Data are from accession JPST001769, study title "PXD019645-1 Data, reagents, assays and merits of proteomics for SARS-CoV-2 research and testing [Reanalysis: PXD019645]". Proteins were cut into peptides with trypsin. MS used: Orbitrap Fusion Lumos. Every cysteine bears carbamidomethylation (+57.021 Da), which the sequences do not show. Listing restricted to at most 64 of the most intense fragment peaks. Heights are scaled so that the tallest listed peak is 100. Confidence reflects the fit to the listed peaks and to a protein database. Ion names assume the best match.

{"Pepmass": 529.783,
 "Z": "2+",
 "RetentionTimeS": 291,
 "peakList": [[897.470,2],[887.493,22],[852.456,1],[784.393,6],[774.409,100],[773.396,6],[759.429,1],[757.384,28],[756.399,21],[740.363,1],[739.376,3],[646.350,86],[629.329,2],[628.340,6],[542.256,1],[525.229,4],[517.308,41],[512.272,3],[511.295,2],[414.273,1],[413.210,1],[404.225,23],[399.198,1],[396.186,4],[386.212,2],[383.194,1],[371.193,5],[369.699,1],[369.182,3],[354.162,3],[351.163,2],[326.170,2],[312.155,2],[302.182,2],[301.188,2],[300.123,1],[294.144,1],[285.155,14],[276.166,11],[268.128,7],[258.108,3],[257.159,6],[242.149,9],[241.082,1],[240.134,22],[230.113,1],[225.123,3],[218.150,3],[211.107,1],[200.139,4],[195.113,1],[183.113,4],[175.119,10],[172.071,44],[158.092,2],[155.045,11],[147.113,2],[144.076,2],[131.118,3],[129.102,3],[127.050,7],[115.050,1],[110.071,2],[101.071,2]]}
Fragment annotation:
175.119 → y1
276.166 → y2
404.225 → y3
517.308 → y4
646.350 → y5
774.409 → y6
887.493 → y7
172.071 → b2
285.155 → b3
413.210 → b4
542.256 → b5
158.092 → y1-NH3
386.212 → y3-H2O
628.340 → y5-H2O
629.329 → y5-NH3
756.399 → y6-H2O
757.384 → y6-NH3
155.045 → b2-NH3
268.128 → b3-NH3
396.186 → b4-NH3
525.229 → b5-NH3
144.076 → a2
257.159 → a3
230.113 → internal QT
242.149 → internal IQ
258.108 → internal QE
371.193 → internal IQE
101.071 → imm Q
Best hit: GNIQEIQTR
Confidence in the match: 0.99
Close rivals: n/a
Share of listed intensity explained: 81%